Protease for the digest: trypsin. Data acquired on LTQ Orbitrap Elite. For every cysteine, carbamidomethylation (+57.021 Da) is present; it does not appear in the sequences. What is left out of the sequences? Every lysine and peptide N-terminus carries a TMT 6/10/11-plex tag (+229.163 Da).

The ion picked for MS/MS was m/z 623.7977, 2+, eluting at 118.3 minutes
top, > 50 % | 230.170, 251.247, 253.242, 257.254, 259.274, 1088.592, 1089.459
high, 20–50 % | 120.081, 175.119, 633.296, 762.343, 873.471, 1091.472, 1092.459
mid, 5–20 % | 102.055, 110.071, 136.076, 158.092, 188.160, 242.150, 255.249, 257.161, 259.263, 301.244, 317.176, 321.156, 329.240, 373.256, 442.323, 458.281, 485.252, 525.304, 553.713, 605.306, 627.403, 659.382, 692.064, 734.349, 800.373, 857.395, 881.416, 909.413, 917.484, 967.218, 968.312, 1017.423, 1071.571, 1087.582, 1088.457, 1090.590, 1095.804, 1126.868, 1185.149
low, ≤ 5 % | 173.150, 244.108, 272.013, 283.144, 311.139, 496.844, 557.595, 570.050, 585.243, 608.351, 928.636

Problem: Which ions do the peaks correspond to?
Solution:
175.12  y1
485.25  y3
800.37  y5
857.40  y6
633.30  b3
762.34  b4
909.41  b5
158.09  y1-NH3
321.16  y2-NH3
605.31  a3
734.35  a4
881.42  a5
102.06  E immonium
120.08  F immonium
136.08  Y immonium
230.17  whole tag

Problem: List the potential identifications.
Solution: CGWEFYR 0.98
Likely also present: VLQGMDVVR (2+), giving y3 373.26, b2 442.32, b4 627.40, b6 873.47, y8 917.48